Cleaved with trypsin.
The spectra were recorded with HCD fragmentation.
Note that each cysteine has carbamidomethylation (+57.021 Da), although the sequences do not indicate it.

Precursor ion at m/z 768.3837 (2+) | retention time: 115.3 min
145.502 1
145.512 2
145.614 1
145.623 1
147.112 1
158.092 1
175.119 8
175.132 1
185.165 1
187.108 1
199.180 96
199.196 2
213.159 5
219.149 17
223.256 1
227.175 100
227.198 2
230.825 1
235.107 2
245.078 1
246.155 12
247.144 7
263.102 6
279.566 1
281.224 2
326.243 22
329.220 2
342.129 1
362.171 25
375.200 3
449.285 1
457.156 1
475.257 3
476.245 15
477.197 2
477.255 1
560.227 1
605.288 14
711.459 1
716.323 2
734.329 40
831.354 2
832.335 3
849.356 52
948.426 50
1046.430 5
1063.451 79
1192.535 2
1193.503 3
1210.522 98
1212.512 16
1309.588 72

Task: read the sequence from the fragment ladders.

In neutral form, the 2+ precursor at m/z 768.3837 has a mass of 1534.753 Da.

The y-ion series, read from the C-terminus, with a start of 19.018 (water plus a proton):
y1 175.119: +156.101 = R
y2 246.155: +71.036 = A
y3 375.200: +129.045 = E
y4 476.245: +101.045 = T
y5 605.288: +129.043 = E
y6 734.329: +129.041 = E
y7 849.356: +115.027 = D
y8 948.426: +99.070 = V
y9 1063.451: +115.025 = D
y10 1210.522: +147.071 = F
y11 1309.588: +99.066 = V
MH+ minus the last y ion: 226.17 = tentatively L/I + L/I

The b series is read from the N-terminus and starts from a proton (1.007):
b2 227.175: +226.168 = tentatively L/I + L/I
b3 326.243: +99.068 = V

Partial sequence: [gap 226.168]VFDVDEETEAR.

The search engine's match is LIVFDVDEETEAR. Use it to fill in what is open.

The gap of 226.168 is LI, calculated 226.168.
Its calculated mass is 1534.752 Da, and the precursor gives 1534.753.

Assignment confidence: 99%
Matched peaks:
158.09,y1-NH3
175.12,y1
185.17,internal-IV-CO
199.18,a2
213.16,internal-IV
219.15,internal-VF-CO
227.18,b2
235.11,internal-FD-CO
245.08,internal-DE
246.16,y2
247.14,internal-VF
263.10,internal-FD
326.24,b3
362.17,internal-VFD
375.20,y3
475.26,internal-IVFD
476.25,y4
477.20,internal-FDVD
605.29,y5
716.32,y6-H2O
734.33,y6
832.34,y7-NH3
849.36,y7
948.43,y8
1046.43,y9-NH3
1063.45,y9
1193.50,y10-NH3
1210.52,y10
1309.59,y11